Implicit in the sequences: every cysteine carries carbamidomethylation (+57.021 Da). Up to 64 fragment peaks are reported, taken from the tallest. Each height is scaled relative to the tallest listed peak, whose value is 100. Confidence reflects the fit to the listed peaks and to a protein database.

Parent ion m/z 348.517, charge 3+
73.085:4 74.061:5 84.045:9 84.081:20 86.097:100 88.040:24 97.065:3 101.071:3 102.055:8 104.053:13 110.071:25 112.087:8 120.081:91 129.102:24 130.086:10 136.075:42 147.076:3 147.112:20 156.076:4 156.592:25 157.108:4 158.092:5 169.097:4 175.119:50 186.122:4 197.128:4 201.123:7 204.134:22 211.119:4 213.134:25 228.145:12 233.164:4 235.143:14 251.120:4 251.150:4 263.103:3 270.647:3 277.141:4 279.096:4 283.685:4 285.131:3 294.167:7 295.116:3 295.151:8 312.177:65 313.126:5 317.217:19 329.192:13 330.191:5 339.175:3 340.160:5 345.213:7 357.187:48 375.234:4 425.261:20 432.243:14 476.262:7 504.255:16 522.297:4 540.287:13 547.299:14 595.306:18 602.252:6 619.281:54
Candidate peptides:
1. RAEFDIHR (99%)
Elemental formula: C45H70N16O13 | Share of listed intensity explained: 68% | Backbone bonds with an ion: 6 of 7 | Source protein: GATOR2 complex protein MIOS (Mios, Q8VE19) | Taxon: Mus musculus | Residues the ladder does not order: R1-A2
Assignments:
ion	m/z
imm E-18	84.045
imm L/I	86.097
imm D	88.040
imm E	102.055
imm H	110.071
imm R-17	112.087
imm F	120.081
y2^2+	156.592
y1-18	157.108
y1-17	158.092
y1	175.119
b2-17	211.119
y3^2+	213.134
b2	228.145
int. IH	251.150
int. FD	263.103
y4^2+	270.647
y2-18	294.167
y2-17	295.151
y2	312.177
a3	329.192
b3-18	339.175
b3-17	340.160
b3	357.187
y3	425.261
a4	476.262
b4	504.255
y4	540.287
b5-17	602.252
b5	619.281

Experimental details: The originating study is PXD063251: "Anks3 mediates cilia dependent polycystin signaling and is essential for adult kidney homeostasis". Sample source (organism): Mus musculus. The sample: strain: Pkd1 flox/flox; Pax8rtTA; TetOCre; material: primary kidney cell culture; extract: anti-Anks3 immunoprecipitate, 75 kDa gel band. The peptides come from proteins digested with trypsin. Source instrument: Q Exactive Plus.